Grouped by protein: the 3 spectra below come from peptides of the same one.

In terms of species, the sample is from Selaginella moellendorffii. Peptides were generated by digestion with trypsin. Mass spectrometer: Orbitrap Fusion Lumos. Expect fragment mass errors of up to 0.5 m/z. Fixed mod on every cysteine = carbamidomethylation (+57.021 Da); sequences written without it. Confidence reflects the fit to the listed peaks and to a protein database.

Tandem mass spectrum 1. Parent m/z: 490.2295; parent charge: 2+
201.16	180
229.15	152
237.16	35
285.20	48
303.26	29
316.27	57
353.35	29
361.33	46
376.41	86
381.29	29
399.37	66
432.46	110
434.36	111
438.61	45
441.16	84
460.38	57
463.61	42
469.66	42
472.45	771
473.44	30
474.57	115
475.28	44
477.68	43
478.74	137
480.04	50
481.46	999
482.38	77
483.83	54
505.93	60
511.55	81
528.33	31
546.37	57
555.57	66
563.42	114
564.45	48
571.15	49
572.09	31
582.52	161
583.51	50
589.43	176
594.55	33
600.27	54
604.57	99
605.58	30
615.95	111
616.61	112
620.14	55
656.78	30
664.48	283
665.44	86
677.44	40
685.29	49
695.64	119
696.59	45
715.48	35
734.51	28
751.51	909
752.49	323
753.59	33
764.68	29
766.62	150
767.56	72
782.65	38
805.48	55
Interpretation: DLSTEMQR [confident, 99%]
Peak assignments:
201.16	a2
229.15	b2
303.26	y2
316.27	b3
376.41	y6++
399.37	b4-H2O
434.36	y3
481.46	prec-H2O++
528.33	b5-H2O
563.42	y4
564.45	y4 M+1
664.48	y5
665.44	y5 M+1
677.44	b6
734.51	y6-NH3
751.51	y6
752.49	y6 M+1
805.48	b7

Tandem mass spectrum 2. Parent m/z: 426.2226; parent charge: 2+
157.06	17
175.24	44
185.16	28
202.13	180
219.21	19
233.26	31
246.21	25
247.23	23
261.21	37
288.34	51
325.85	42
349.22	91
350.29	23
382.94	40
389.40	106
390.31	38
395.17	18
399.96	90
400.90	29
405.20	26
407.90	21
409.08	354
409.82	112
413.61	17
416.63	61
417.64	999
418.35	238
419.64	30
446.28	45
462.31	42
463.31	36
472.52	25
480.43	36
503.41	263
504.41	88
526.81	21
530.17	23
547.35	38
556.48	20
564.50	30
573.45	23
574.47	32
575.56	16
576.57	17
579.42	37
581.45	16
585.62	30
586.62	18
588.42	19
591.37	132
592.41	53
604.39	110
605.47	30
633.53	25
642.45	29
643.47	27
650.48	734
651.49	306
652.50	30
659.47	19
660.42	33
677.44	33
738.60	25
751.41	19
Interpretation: SNFNTIR [confident, 99%]
Peak assignments:
175.24	y1
185.16	b2-NH3
202.13	b2
288.34	y2
349.22	b3
350.29	b3 M+1
389.40	y3
390.31	y3 M+1
417.64	prec-H2O++
446.28	b4-NH3
463.31	b4
503.41	y4
504.41	y4 M+1
547.35	b5-NH3
564.50	b5
633.53	y5-NH3
650.48	y5
651.49	y5 M+1
659.47	b6-H2O
660.42	b6-NH3
677.44	b6

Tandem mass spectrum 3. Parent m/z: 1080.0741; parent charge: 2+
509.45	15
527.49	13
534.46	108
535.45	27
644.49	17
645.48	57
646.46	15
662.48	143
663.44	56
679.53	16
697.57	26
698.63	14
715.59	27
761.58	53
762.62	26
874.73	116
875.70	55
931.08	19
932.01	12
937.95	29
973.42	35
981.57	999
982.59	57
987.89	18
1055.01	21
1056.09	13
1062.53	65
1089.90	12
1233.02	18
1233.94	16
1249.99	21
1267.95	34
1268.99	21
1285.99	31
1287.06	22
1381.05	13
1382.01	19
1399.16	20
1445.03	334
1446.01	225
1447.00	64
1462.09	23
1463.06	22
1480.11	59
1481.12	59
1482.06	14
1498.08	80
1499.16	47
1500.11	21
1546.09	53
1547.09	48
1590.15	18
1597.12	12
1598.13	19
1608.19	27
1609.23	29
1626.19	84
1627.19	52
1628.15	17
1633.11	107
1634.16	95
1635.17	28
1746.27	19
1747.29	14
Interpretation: TIAQISTPDGSTILVQPFDR [confident, 99%]
Peak assignments:
534.46	y4
535.45	y4 M+1
645.48	y5-NH3
646.46	y5-NH3 M+1
662.48	y5
663.44	y5 M+1
697.57	b7-H2O
715.59	b7
761.58	y6
762.62	y6 M+1
874.73	y7
875.70	y7 M+1
937.95	y17++
973.42	y18++
1267.95	b13-H2O
1285.99	b13
1287.06	b13 M+1
1445.03	y13
1446.01	y13 M+1
1480.11	b15-H2O
1481.12	b15-NH3
1482.06	b15-NH3 M+1
1498.08	b15
1499.16	b15 M+1
1546.09	y14
1547.09	y14 M+1
1608.19	b16-H2O
1626.19	b16
1627.19	b16 M+1
1633.11	y15
1634.16	y15 M+1

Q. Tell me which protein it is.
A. Ribosome-recycling factor, chloroplastic (SELMODRAFT_124362, D8R2J3).

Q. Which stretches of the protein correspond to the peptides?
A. SNFNTIR (33-39), TIAQISTPDGSTILVQPFDR (64-83), DLSTEMQR (166-173).

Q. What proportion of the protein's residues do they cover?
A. Sequence coverage: 35/192 residues, 18%.